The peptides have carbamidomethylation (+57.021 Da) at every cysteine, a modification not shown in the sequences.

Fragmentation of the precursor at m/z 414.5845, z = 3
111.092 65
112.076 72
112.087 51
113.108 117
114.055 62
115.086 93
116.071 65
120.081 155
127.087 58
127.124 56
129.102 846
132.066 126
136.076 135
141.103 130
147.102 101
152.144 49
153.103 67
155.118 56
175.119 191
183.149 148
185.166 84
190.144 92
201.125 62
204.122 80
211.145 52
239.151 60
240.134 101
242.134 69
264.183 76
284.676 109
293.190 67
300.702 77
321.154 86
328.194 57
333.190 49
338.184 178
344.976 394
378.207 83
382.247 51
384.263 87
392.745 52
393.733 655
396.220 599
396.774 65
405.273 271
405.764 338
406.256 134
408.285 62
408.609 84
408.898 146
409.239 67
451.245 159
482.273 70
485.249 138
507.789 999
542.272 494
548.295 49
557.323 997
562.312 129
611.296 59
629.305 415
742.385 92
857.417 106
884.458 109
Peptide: KVIDGERVIGR
Est. probability: 99%
Not ruled out: n/a
Precursor error: +5.2 ppm; Bonds covered: 6 of 10; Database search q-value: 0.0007; Source protein: Leucine-rich repeat-containing protein 61 (LRRC61, Q9BV99); Residues: 158-168; Organism: Homo sapiens; Order not fixed by the main ion series: G5-E6, R7-G10
Ions assigned:
175.119  y1 +R
300.702  y5++
393.733  y7++ +GE
451.245  y8++ +D
507.789  y9++ +I
557.323  y10++ +V
884.458  y8-NH3
211.145  b2-NH3
112.087  Imm-R-NH3

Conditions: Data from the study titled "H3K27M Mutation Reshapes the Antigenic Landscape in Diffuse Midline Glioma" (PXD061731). Taxonomy: Homo sapiens. No protease step here; the peptides were measured undigested. Mass spectrometer: Orbitrap Exploris 480. Fragmentation method: HCD.